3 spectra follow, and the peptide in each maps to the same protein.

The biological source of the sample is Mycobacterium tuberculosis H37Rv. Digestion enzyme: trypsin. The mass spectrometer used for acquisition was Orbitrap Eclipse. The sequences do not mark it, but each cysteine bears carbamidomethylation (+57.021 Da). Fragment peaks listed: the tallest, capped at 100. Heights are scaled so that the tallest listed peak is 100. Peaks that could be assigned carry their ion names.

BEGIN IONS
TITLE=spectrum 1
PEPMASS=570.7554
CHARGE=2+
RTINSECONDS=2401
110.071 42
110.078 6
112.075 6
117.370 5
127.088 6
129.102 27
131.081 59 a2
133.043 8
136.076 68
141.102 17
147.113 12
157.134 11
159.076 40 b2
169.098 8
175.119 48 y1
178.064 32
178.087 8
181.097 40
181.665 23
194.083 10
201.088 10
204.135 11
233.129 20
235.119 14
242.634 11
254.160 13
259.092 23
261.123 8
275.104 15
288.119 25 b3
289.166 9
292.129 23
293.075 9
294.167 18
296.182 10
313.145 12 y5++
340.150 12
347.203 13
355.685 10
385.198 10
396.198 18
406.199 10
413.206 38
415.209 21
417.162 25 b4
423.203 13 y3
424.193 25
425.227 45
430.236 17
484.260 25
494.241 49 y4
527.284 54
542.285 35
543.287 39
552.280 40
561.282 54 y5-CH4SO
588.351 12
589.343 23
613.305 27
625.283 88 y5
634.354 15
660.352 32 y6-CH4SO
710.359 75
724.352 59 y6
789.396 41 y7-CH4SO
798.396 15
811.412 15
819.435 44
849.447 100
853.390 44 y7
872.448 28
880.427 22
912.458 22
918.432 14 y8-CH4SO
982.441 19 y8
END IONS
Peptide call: SAEEVMAM(+15.99)TR
Assignment confidence: 0.99
Likely co-fragmented peptide: SAGAHPYLTTPEHTAR [z=3] - y3 347.203, b5 424.193, y5 613.305, y6 710.359, y7 811.412, y8 912.458

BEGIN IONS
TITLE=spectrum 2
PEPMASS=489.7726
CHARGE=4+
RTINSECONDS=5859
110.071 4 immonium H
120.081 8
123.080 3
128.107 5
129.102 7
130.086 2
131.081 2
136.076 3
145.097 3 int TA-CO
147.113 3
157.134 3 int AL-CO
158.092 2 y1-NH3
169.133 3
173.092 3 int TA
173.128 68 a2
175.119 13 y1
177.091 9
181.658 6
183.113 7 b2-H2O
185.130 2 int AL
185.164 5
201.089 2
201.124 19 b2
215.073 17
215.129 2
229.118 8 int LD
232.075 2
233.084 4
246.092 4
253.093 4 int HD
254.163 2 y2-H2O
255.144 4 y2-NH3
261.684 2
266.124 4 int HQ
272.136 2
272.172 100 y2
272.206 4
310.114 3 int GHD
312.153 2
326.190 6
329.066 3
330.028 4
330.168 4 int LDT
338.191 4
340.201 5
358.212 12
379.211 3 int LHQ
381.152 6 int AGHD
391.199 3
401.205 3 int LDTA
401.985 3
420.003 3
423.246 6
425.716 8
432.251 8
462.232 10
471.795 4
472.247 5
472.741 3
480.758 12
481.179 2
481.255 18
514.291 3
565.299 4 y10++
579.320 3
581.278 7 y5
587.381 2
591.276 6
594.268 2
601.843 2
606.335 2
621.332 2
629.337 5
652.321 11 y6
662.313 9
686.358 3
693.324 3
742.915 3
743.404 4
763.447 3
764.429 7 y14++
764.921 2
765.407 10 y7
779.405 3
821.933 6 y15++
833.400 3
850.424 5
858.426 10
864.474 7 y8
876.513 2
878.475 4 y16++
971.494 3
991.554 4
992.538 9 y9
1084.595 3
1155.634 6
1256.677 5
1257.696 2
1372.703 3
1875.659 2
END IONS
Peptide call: TVLDTALLHQVIAGHDPR
Assignment confidence: 0.99

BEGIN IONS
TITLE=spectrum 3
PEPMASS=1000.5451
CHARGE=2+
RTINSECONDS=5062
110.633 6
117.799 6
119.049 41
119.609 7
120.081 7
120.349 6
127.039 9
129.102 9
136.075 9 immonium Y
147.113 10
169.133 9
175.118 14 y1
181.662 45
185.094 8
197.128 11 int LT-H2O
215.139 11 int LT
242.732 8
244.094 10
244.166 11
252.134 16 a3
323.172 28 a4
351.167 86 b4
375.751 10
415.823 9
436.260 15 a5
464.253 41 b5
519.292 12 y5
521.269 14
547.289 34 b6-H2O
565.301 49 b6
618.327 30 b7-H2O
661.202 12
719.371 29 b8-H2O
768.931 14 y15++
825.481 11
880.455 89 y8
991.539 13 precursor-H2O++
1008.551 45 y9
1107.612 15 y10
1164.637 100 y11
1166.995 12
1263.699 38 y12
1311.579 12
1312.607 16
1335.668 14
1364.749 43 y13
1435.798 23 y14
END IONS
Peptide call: (-17.03)-QPAALTATVGVKPTYGTVSR
Assignment confidence: 0.99

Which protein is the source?
Glutamyl-tRNA(Gln) amidotransferase subunit A (gatA, P9WQA1).

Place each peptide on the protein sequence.
QPAALTATVGVKPTYGTVSR (183-202), TVLDTALLHQVIAGHDPR (221-238), SAEEVMAMTR (347-356).

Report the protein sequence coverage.
48/494 residues (10%).